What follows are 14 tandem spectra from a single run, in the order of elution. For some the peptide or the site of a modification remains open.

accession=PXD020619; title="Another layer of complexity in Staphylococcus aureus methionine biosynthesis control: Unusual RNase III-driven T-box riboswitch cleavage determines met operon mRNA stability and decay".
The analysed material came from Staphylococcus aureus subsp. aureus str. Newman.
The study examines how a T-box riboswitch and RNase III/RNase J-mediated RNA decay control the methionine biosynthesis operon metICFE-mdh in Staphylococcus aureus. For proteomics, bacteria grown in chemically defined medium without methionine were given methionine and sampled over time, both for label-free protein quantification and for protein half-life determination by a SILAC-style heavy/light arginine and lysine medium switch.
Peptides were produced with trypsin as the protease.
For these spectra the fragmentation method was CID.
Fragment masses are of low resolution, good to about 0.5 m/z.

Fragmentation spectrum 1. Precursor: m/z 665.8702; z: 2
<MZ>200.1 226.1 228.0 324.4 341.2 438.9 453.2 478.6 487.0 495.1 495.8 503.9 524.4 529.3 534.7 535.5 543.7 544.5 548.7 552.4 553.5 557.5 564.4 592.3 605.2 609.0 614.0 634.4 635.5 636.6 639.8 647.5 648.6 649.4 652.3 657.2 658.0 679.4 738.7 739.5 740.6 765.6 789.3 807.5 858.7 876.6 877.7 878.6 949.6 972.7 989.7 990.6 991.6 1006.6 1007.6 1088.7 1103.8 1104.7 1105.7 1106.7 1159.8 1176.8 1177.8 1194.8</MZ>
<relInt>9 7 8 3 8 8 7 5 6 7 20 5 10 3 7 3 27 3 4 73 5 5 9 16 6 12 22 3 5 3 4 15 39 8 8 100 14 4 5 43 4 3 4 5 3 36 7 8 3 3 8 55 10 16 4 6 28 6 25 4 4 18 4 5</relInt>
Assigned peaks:
mz,ion
200.1,a2
226.1,y2
228.0,b2
324.4,b3-17
341.2,b3
438.9,y9^2
495.8,y10^2
524.4,y6
552.4,y11^2
564.4,a5
592.3,b5
609.0,y12^2
635.5,y7-17
652.3,y7
657.2,prec-18^2
679.4,b6
739.5,y8
740.6,y8 13C
807.5,b7
876.6,y9
877.7,y9 13C
878.6,b8
972.7,y10-18
989.7,b10-17
990.6,y10
991.6,y10 13C
1006.6,b10
1007.6,b10 13C
1103.8,y11
1104.7,y11 13C
1105.7,b11
1106.7,b11 13C
1176.8,b12
1177.8,b12 13C
Possible identities:
1. NIINHSQAGAVAK(+8.01) | 0.99
PTMs: a heavy SILAC label on K13
Molecular formula: C50[13C]6H95N17[15N]2O18

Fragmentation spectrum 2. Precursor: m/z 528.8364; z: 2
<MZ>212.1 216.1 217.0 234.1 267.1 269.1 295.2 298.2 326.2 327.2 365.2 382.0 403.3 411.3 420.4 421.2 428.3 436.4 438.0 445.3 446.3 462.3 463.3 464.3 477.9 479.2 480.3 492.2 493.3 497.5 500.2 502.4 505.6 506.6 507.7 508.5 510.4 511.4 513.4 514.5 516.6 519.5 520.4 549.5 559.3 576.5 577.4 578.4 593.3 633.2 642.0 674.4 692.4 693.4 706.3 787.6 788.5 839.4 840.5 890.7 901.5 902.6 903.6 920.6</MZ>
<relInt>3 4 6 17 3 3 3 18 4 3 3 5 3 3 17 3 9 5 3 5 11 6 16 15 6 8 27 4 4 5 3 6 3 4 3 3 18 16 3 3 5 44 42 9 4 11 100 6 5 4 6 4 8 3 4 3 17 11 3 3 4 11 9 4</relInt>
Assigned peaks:
mz,ion
269.1,y2
365.2,y3-18
446.3,b4-18
463.3,y4-17
480.3,y4
519.5,prec-18^2
549.5,a5
559.3,b5-18
577.4,b5
578.4,b5 13C
593.3,y5
674.4,b6
788.5,b7
902.6,b8
Possible identities:
1. R(+10.01)AIILPNNK(+8.01) | 0.99
PTMs: a heavy SILAC label on R1 and a heavy SILAC label on K9
Molecular formula: C34[13C]12H83N9[15N]6O12

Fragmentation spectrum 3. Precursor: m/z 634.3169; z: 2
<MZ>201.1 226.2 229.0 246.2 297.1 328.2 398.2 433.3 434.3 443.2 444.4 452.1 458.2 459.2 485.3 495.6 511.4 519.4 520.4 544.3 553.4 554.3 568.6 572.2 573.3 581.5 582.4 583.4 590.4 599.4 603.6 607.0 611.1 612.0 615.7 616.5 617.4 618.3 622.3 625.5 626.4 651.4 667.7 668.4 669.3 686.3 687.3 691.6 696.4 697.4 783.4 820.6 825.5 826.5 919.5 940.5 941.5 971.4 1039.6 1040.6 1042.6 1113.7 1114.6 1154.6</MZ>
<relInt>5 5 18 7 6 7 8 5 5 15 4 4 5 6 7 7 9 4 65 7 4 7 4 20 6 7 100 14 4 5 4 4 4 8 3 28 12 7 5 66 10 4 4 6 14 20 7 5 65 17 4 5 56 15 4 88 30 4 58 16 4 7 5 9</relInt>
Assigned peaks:
mz,ion
201.1,a2
226.2,y2
229.0,b2
297.1,y3
328.2,b3
398.2,y4
443.2,b4
485.3,y5
511.4,y10-18^2
520.4,y10^2
544.3,a5
554.3,b5-18
572.2,b5
573.3,b5 13C
582.4,y6
583.4,y6 13C
625.5,prec-18^2
669.3,b6-17
686.3,b6
687.3,b6 13C
696.4,y7
697.4,y7 13C
783.4,b7
825.5,y8
826.5,y8 13C
940.5,y9
941.5,y9 13C
971.4,b9
1039.6,y10
1040.6,y10 13C
1113.7,b11
1114.6,b11 13C
1154.6,y11
Possible identities:
1. LDVDENPSTAAK(+8.01) | 0.99
PTMs: a heavy SILAC label on K12
Molecular formula: C46[13C]6H86N12[15N]2O22

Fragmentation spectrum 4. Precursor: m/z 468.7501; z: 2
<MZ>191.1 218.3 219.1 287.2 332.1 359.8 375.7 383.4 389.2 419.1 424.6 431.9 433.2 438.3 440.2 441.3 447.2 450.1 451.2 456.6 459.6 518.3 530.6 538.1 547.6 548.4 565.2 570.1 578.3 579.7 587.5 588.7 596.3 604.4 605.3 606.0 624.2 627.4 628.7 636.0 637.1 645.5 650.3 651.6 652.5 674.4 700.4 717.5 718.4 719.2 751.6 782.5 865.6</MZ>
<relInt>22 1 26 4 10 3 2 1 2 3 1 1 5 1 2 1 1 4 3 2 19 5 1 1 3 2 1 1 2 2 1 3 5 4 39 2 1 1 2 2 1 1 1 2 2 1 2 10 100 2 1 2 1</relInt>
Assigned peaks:
mz,ion
191.1,a2
219.1,b2
332.1,b3
359.8,y6^2
419.1,b4
433.2,y7^2
459.6,prec-18^2
518.3,y4
605.3,y5
700.4,y6-18
718.4,y6
Possible identities:
1. AFLSEYAK(+8.01) | 0.99
PTMs: a heavy SILAC label on K8
Molecular formula: C38[13C]6H65N7[15N]2O13

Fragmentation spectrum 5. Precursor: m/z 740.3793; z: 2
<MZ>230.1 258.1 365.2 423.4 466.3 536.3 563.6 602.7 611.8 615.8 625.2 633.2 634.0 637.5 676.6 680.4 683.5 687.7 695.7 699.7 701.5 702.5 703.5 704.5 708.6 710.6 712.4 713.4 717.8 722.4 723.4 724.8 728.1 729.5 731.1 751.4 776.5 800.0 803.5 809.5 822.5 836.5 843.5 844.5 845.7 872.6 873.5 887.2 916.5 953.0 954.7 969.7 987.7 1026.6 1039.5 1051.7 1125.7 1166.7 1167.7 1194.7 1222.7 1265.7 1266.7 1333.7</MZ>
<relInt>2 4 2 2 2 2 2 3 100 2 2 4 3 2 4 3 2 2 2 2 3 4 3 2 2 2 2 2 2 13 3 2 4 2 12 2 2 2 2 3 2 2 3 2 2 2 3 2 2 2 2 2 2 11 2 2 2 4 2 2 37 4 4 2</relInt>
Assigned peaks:
mz,ion
258.1,b2
423.4,y3
563.6,y10^2
611.8,y11^2
676.6,y12^2
731.1,prec-18^2
809.5,y7
843.5,b8
916.5,a9
969.7,y8
1026.6,y9
1039.5,b10-18
1125.7,y10
1222.7,y11
Possible identities:
1. (+57.02)-AEPVGC(+57.02)TATILYK | 0.70

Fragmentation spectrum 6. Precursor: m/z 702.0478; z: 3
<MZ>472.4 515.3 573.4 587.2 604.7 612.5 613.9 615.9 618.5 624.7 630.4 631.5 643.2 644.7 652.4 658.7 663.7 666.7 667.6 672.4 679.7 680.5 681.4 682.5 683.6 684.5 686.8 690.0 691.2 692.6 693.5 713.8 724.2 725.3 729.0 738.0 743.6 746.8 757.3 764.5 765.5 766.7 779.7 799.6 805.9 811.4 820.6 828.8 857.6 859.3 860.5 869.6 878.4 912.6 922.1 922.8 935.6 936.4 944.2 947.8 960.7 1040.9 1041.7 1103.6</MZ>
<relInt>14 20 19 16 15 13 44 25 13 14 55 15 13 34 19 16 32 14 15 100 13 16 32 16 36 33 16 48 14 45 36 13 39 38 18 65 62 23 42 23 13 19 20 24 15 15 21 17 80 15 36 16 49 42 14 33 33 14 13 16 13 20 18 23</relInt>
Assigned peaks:
mz,ion
472.4,y4
573.4,y5
613.9,y12^2
630.4,y6
631.5,y6 13C
681.4,b13^2
738.0,b14^2
743.6,y7
766.7,b15^2
860.5,b17^2 or b8-18
878.4,b8
960.7,b19^2
Possible identities:
1. THTPLSQLPEGSIIGTSSLR(+10.01) | 0.90
PTMs: a heavy SILAC label on R20
Molecular formula: C84[13C]6H152N22[15N]4O31

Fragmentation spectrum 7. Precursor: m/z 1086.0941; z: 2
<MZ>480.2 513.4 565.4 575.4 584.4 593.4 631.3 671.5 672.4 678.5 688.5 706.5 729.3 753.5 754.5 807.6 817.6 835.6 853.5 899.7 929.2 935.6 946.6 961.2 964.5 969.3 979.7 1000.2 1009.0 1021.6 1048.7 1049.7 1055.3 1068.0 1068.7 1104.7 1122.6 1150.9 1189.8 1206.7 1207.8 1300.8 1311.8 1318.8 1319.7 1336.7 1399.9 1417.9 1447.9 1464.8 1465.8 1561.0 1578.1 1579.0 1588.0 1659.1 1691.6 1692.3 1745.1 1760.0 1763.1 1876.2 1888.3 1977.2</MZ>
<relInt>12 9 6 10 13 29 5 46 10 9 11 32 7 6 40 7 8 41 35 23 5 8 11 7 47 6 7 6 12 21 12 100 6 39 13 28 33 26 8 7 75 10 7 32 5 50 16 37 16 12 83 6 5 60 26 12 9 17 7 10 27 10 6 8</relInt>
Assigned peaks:
mz,ion
480.2,b5
513.4,y4
565.4,a6
575.4,b6-18
584.4,y5
593.4,b6
678.5,a7
688.5,b7-18
706.5,b7
754.5,y7
807.6,a8
817.6,b8-18
835.6,b8
853.5,y8
935.6,y9-17
946.6,b9-18
964.5,b9
1021.6,b10
1049.7,y10
1104.7,b11-18
1122.6,b11
1150.9,y11
1189.8,y12-18
1207.8,y12
1300.8,b13-18
1318.8,b13
1336.7,y13
1399.9,b14-18
1417.9,b14
1447.9,y14-18
1465.8,y14
1561.0,y15-18
1579.0,y15
1588.0,b16
1659.1,b17
1745.1,y17-18
1760.0,b18
1763.1,y17
1876.2,y18
1888.3,b19
1977.2,y19
Possible identities:
1. HGTIALIEEGTPVVGLATQEK(+8.01) | 0.99
PTMs: a heavy SILAC label on K21
Molecular formula: C89[13C]6H159N23[15N]2O32

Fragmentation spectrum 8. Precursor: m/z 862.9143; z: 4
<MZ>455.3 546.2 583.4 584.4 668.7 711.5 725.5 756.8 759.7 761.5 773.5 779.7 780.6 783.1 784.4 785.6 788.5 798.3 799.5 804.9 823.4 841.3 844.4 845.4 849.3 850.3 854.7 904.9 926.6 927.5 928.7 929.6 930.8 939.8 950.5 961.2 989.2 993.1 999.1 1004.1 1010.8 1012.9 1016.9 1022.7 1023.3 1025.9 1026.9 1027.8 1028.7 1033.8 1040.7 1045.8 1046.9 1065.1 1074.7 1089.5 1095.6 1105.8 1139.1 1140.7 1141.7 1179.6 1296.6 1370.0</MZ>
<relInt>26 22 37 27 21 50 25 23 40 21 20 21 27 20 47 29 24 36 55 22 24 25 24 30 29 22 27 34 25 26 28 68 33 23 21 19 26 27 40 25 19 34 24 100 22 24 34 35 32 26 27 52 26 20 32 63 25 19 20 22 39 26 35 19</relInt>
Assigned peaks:
mz,ion
455.3,y4
583.4,y5
711.5,y6
784.4,b7
785.6,b7 13C
929.6,y8
989.2,b19^2
1012.9,y28^3
1040.7,y9-17
1074.7,y30^3
1179.6,b11-18
1296.6,b25^2
1370.0,b26^2
Possible identities:
1. EVSPEELAQLTQQGGNHSAEQSAQAFQQAAQR(+10.01) | 0.85
PTMs: a heavy SILAC label on R32
Molecular formula: C136[13C]6H224N42[15N]4O54

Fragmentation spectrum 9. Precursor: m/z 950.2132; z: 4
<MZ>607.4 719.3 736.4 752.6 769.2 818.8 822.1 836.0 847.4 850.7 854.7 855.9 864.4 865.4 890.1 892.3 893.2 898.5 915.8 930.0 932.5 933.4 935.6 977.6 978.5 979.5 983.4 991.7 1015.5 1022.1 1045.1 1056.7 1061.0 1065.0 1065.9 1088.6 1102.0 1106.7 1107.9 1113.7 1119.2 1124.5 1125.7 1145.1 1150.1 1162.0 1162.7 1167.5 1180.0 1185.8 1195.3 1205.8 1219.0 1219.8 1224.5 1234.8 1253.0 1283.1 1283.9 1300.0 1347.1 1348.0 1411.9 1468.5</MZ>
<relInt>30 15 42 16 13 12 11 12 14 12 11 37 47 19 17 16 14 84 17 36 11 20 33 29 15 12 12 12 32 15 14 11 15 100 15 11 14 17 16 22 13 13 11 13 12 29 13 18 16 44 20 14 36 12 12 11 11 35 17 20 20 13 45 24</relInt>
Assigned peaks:
mz,ion
607.4,y4
736.4,y5
847.4,y6-17
855.9,b22^3
864.4,y6
865.4,y6 13C
898.5,b23^3
977.6,y7
978.5,y7 13C
1065.0,b27^3
1106.7,y8
1162.0,b20^2 or y28^3
1219.0,b21^2
1234.8,y9
1283.1,b22^2
1347.1,b23^2
Possible identities:
1. LMAQSSIK(+8.01)PMVNQIEVHPYFNQQELQEFC(+57.02)DR(+10.01) | 0.90
PTMs: a heavy SILAC label on K8, carbamidomethylation on C29 and a heavy SILAC label on R31
Molecular formula: C153[13C]12H255N39[15N]6O51S3

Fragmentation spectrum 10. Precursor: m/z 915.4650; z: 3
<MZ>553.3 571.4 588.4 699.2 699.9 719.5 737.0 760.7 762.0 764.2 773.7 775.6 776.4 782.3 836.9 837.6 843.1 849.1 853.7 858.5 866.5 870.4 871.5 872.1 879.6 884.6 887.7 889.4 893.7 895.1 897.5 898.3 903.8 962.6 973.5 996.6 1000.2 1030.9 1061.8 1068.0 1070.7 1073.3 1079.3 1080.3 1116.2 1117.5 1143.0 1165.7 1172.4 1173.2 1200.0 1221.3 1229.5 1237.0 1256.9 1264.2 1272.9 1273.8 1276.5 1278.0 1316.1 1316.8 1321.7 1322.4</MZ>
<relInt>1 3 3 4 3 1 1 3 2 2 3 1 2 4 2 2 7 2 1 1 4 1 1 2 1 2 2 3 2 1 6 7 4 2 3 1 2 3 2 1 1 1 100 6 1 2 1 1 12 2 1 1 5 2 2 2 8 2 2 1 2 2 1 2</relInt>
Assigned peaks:
mz,ion
588.4,b5
699.9,y12^2
773.7,y13^2
782.3,b7-18
866.5,y15^2
1079.3,y19^2
1172.4,y20^2
1272.9,y22^2
1316.1,y23^2
Possible identities:
1. ISSNWPDNVSVFSNK(+8.01)VETYEAITK(+8.01) | 0.90
PTMs: a heavy SILAC label on K15 and a heavy SILAC label on K24
Molecular formula: C110[13C]12H186N26[15N]4O41

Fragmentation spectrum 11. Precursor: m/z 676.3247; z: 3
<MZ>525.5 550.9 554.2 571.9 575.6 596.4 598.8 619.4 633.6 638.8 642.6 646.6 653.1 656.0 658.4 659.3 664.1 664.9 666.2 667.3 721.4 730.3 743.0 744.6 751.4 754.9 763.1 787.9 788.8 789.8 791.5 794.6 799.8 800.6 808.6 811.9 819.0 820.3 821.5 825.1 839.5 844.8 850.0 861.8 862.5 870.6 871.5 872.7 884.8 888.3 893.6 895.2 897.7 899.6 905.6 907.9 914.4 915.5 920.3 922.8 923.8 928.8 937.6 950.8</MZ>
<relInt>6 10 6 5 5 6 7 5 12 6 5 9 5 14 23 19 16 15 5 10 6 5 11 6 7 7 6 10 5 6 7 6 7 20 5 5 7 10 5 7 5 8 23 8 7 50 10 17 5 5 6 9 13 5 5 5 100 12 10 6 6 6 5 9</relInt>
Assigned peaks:
mz,ion
525.5,y4
596.4,y5
743.0,b13-18^2
800.6,y13^2
820.3,b7
821.5,b7 13C
872.7,b15^2
Possible identities:
1. VAAWYDNEMSYTAQLVR(+10.01) | 0.50

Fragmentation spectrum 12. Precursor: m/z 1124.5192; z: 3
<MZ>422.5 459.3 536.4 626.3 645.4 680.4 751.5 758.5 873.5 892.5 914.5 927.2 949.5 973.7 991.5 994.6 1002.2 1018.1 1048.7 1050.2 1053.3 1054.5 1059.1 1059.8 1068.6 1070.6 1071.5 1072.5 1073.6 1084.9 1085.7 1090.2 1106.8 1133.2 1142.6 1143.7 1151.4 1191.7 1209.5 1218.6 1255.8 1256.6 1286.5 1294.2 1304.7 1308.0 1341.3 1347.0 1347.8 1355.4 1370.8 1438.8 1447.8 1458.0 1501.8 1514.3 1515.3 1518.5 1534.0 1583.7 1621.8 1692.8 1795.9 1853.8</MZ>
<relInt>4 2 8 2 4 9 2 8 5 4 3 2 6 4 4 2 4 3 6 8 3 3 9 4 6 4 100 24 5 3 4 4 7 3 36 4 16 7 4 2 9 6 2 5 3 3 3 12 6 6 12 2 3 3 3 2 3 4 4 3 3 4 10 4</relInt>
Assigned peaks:
mz,ion
459.3,y3
536.4,y9^2
645.4,y5
680.4,b6
758.5,y6
873.5,y7
991.5,b9
1059.1,b19^2
1071.5,y9
1072.5,y9 13C
1142.6,y10
1143.7,y10 13C
1151.4,b21^2
1255.8,y11
1256.6,y11 13C
1347.0,y24^2
1370.8,y12
1514.3,b28^2
Possible identities:
1. LDEK(+8.01)GEPTLELNDDGGYFDLAPTDLGENC(+57.02)R(+10.01) | 0.90
PTMs: a heavy SILAC label on K4, carbamidomethylation on C29 and a heavy SILAC label on R30
Molecular formula: C130[13C]12H217N31[15N]6O55S

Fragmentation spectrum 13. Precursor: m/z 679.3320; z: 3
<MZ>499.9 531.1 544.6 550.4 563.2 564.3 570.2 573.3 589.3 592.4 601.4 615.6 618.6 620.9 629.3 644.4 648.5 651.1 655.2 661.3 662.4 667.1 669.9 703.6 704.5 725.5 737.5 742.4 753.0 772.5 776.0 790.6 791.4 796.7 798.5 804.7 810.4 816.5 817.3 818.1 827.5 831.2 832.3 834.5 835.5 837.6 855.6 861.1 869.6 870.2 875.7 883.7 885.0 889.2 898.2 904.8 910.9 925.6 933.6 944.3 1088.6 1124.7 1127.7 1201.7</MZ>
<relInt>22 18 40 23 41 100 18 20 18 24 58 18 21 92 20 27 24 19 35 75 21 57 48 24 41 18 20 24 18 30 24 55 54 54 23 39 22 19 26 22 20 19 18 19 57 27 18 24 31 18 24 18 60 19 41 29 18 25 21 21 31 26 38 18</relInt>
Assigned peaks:
mz,ion
544.6,b9^2
589.3,y5
601.4,b10^2
667.1,b11^2
704.5,y6
835.5,y7
889.2,b15-18^2
898.2,b15^2
910.9,y15^2
1088.6,b9
1201.7,b10
Possible identities:
1. SEHIEDTYLLMDSFISK(+8.01) | 0.70

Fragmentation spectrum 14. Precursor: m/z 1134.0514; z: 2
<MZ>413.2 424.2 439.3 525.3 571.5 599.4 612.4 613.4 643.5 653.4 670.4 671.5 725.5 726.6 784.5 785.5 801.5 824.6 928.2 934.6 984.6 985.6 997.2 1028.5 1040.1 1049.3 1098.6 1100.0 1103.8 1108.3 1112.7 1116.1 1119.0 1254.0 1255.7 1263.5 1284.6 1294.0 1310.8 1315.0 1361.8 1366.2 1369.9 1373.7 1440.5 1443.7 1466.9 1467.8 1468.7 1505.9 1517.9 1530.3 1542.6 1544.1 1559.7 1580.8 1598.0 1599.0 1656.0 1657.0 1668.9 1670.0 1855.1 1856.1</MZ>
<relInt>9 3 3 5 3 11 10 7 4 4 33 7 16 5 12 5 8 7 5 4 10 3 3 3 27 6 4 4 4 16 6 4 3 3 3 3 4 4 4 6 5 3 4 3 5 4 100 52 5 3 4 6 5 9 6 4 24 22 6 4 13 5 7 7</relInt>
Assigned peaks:
mz,ion
413.2,b3
424.2,y3
525.3,y4
571.5,a4
599.4,b4
612.4,y5
670.4,b5
671.5,b5 13C
725.5,y6
726.6,y6 13C
784.5,b6-17
785.5,b6-17 13C
801.5,b6
824.6,y7
928.2,y16^2
984.6,y17^2
1040.1,y18-18^2
1049.3,y18^2
1369.9,y12
1443.7,b12
1466.9,y13
1467.8,y13 13C
1580.8,y14-17
1598.0,y14
1599.0,y14 13C
1656.0,b14
1657.0,b14 13C
1668.9,y15
1670.0,y15 13C
1855.1,y16
1856.1,y16 13C
Possible identities:
1. (+57.02)-LELWAMPTEDEAVISTYNK | 0.85
PTMs: carbamidomethylation on the N-terminus
Molecular formula: C101H155N23O34S